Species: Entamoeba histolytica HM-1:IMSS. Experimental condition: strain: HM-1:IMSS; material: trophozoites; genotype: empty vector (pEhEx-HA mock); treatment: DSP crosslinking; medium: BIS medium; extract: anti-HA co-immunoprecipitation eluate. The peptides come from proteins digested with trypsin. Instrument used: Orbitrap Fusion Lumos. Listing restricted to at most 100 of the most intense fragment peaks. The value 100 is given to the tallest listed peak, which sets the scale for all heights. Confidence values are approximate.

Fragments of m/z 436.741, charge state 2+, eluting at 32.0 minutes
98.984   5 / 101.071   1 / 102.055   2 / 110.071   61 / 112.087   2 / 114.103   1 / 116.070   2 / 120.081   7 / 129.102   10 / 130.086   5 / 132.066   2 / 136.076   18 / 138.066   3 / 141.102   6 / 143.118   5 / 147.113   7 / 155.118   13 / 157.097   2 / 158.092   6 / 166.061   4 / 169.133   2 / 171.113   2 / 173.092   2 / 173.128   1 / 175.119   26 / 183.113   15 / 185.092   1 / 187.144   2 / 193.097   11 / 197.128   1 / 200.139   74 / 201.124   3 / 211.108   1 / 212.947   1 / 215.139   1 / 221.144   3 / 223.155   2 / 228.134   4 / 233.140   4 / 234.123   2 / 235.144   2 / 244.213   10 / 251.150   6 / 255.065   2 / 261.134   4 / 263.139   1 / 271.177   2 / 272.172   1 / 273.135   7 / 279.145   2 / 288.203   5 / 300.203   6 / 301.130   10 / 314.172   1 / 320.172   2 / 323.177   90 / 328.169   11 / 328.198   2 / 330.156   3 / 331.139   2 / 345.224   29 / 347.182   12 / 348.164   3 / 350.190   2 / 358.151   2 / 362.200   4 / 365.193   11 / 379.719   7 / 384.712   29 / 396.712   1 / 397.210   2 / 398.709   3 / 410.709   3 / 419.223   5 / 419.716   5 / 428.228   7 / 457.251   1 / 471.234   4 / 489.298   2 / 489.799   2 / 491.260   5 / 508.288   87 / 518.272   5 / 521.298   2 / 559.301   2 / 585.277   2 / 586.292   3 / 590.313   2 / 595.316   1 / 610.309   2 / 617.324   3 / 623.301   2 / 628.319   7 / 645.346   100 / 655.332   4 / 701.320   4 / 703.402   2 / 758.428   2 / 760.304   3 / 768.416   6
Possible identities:
1. NIHYGIR: 99%
Modifications: none
Backbone bonds with an ion: 6 of 6
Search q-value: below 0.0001
Residues the ladder does not order: none
Explained peaks:
110.071: imm H
112.087: imm R-NH3
136.076: imm Y
143.118: int. GI-CO
158.092: y1-NH3
171.113: int. GI
175.119: y1
200.139: a2
211.108: b2-NH3
223.155: int. IH-CO
228.134: b2
251.150: int. IH
271.177: y2-NH3
273.135: int. HY-CO
288.203: y2
301.130: int. HY
323.177: y5^2
328.198: y3-NH3
345.224: y3
347.182: b3-H2O
348.164: b3-NH3
358.151: int. HYG
365.193: b3
379.719: y6^2
428.228: precursor-NH3^2
471.234: int. IHYG
491.260: y4-NH3
508.288: y4
585.277: b5
628.319: y5-NH3
645.346: y5
758.428: y6